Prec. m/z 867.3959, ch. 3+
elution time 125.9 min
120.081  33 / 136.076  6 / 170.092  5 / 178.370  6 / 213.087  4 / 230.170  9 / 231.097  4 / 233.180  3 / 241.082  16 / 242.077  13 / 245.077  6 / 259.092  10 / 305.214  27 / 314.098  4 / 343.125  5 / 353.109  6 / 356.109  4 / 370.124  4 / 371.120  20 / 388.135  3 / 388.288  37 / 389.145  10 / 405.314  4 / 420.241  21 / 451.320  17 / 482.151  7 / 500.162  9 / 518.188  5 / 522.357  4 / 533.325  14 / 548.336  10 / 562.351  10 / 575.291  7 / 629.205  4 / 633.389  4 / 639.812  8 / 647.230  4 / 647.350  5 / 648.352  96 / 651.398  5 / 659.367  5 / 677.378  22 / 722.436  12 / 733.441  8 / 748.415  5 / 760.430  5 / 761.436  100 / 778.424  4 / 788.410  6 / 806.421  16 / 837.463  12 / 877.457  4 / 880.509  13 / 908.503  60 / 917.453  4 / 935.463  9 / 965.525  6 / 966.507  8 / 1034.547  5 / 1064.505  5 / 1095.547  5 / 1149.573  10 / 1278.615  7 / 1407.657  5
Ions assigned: 722.44 is y_4, 837.46 is y_5 +D, 966.51 is y_6 +E, 1095.55 is y_7 +E, 420.24 is b_1 +(tmtpro)-D, 533.33 is b_2 +I, 648.35 is b_3 +D, 761.44 is b_4 +L, 908.50 is b_5 +F, 965.53 is b_6 +G, 1034.55 is b_7-H3PO4, 1149.57 is b_8-H3PO4, 1278.62 is b_9-H3PO4, 1407.66 is b_10-H3PO4, 733.44 is a_4, 880.51 is a_5, 231.10 is int(EE-CO), 241.08 is int(EE-H2O), 245.08 is int(DE), 259.09 is int(EE), 370.12 is int(EEE-H2O), 388.14 is int(EEE), 548.34 is int(DK(tmtpro)), 562.35 is int(K(tmtpro)E), 633.39 is int(K(tmtpro)EA), 659.37 is int(EDK(tmtpro)-H2O), 677.38 is int(EDK(tmtpro)), 748.42 is int(DK(tmtpro)EA), 806.42 is int(EEDK(tmtpro)), 120.08 is imm. F, 305.21 is intact tag
Top candidate: (tmtpro)-DIDLFGS(ph)DEEEEDK(tmtpro)EAA (99%)
PTMs: a TMTpro tag on the N-terminus, phosphorylation on S7 and a TMTpro tag on K14 | Elemental formula: C95[13C]14H169N20[15N]4O46P | Monoisotopic mass: 2599.1711 Da | Share of listed intensity explained: 69% | Bond coverage: 10 of 16 | Taxon: Mus musculus | Precursor neutral mass: 2599.166 Da | Order taken from the database: S7-E10, K14-A17

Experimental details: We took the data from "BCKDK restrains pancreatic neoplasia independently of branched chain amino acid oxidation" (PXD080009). The sample was prepared from Mus musculus. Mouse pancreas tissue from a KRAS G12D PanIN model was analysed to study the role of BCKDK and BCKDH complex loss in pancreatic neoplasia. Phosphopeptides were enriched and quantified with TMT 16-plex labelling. The sample: material: pancreas tissue; extract: phosphopeptide enrichment (Fe-NTA). The enzyme used for digestion was trypsin. Instrument and fragmentation method: Orbitrap Fusion Lumos, HCD.